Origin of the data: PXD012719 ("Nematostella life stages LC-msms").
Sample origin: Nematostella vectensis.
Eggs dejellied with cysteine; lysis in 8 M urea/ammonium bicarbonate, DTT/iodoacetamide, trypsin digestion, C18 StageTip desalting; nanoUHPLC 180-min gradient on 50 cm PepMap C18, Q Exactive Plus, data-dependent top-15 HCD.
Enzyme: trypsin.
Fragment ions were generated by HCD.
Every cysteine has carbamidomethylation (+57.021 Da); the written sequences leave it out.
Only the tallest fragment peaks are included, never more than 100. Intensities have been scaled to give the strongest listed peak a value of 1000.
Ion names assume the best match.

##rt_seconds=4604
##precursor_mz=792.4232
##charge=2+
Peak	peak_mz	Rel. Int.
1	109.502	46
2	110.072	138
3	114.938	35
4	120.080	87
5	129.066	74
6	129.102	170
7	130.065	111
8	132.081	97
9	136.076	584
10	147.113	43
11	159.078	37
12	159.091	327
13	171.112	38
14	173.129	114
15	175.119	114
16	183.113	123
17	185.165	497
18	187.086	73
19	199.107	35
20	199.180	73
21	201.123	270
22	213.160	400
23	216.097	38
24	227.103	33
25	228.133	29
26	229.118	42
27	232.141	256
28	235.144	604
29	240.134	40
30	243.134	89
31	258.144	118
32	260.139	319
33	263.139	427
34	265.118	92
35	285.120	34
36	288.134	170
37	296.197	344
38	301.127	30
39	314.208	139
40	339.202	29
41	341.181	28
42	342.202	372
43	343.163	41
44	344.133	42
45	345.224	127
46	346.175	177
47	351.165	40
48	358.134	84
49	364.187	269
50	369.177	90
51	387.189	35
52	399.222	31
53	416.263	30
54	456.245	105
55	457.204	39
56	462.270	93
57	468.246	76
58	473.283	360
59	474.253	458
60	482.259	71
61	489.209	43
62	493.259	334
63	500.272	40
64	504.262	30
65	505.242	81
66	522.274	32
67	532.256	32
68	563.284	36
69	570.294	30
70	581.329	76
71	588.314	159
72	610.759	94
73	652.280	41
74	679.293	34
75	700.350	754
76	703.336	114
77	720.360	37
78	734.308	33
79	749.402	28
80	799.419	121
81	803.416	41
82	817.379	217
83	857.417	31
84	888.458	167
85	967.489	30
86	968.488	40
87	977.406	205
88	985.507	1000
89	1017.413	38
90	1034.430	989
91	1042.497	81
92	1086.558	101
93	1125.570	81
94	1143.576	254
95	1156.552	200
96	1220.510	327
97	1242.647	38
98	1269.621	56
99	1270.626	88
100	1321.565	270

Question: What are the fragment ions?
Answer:
| m/z | ion |
|---|---|
| 147.113 | y1 +K |
| 462.270 | y4 +PFA |
| 720.360 | y7 +GNS |
| 888.458 | y9 +PA |
| 985.507 | y10 +P |
| 493.259 | y10 2+ |
| 1086.558 | y11 +T |
| 1143.576 | y12 +G |
| 1242.647 | y13 +V |
| 213.160 | b2 +VI |
| 342.202 | b3 +E |
| 129.102 | y1-H2O |
| 201.123 | y2-NH3 |
| 703.336 | y7-NH3 |
| 967.489 | y10-H2O |
| 968.488 | y10-NH3 |
| 1125.570 | y12-H2O |
| 563.284 | y12-H2O 2+ |
| 581.329 | b6-H2O |
| 185.165 | a2 |
| 314.208 | a3 |
| 240.134 | internal VGT-H2O |
| 258.144 | internal VGT |
| 387.189 | internal EVGT |
| 399.222 | internal IEVG |
| 120.080 | imm. F |

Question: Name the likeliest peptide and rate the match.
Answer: VIEVGTPPAGNSPFAK
ID confidence: firm, 99%

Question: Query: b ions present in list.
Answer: b2 and b3.

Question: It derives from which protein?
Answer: Clathrin heavy chain (NEMVEDRAFT_v1g163153, A7RVC0), residues 230 to 245.

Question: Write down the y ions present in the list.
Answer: y1, y4, y7, y9, y10, y11, y12 and y13.